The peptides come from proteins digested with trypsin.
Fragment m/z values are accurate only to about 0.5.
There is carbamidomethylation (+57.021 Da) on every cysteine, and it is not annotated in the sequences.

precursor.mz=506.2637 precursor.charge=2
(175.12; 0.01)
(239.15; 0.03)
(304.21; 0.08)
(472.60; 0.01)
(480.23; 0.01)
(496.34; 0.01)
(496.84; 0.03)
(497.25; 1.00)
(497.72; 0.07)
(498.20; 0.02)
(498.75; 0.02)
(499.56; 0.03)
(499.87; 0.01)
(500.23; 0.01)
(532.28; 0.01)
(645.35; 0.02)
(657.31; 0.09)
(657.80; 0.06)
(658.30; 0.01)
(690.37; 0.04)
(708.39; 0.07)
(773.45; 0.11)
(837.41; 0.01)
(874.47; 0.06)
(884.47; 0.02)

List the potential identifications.
HTQIVEER (prob. 99%)

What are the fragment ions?
175.12 [y1], 239.15 [b2], 304.21 [y2], 480.23 [b4], 497.25 [p-H2O^2+], 645.35 [y5], 690.37 [b6-H2O], 708.39 [b6], 773.45 [y6], 837.41 [b7], 874.47 [y7]

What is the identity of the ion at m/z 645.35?
Peak m/z 645.35 -> y5: the last 5 residues (IVEER), charge 1+.

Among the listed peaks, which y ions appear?
y1, y2, y5, y6 and y7.

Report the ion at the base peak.
The ion at m/z 497.25 is p-H2O^2+, corresponding to the whole peptide after loss of water.

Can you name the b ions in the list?
b2, b4, b6 and b7.